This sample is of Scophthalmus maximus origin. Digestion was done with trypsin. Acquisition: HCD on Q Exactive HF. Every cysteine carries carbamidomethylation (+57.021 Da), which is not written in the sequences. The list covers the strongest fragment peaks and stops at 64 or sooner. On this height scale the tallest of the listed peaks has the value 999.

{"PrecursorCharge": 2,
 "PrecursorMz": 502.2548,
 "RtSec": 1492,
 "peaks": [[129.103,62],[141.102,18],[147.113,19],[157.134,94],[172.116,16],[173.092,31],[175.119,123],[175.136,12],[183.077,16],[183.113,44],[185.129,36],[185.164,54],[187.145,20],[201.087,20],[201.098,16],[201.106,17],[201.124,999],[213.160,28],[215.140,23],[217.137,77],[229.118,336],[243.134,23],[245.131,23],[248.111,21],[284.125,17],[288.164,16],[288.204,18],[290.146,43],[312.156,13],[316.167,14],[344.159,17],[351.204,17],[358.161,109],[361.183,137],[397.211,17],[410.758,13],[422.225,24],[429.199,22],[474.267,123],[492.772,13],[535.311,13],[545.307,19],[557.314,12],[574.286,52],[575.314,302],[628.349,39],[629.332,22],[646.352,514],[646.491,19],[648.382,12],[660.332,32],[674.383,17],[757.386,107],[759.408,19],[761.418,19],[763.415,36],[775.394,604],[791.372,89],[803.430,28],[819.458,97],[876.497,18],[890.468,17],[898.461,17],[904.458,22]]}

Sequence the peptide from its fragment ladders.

A neutral mass of 1002.495 Da follows from the precursor at m/z 502.2548 with charge 2+.

y-ion ladder, read starting at the C-terminus, from H2O plus a proton (19.018):
y1 175.119: +156.101 = R
y2 290.146: +115.027 = D
y3 361.183: +71.037 = A
y4 474.267: +113.084 = L/I
y5 575.314: +101.047 = T
y6 646.352: +71.038 = A
y7 775.394: +129.042 = E
Delta mass, final y ion to intact peptide (MH+): 228.11 = maybe D + L/I, or E + V, or M + P; order not shown

The b series is read from the N-terminus and starts from a proton (1.007):
b2 229.118: +228.111 = maybe D + L/I, or E + V, or M + P; order not shown
b3 358.161: +129.043 = E
b4 429.199: +71.038 = A

What the steps support is <gap 228.111>EATLADR; they leave the rest open. Read L as L or I.

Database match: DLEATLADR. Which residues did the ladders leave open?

228.111: DL, 228.111 by calculation
The whole peptide comes to 1002.498 Da, against 1002.495 measured.

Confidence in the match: 0.99
Labelled peaks: a(2) at 201.124 | y(7) at 775.394 | y(6) at 646.352 | b(2) at 229.118 | y(5) at 575.314 | y(3) at 361.183 | y(1) at 175.119 | y(4) at 474.267 | b(3) at 358.161 | y(7)-H2O at 757.386 | int(LA-CO) at 157.134 | y(2) at 290.146 | int(LA) at 185.129 | int(AT) at 173.092 | int(LE) at 243.134 | int(TL) at 215.140 | b(4) at 429.199 | int(EA) at 201.087 | int(TL-CO) at 187.145 | y(3)-NH3 at 344.159 | y(5)(2+) at 288.164 | int(EA-H2O) at 183.077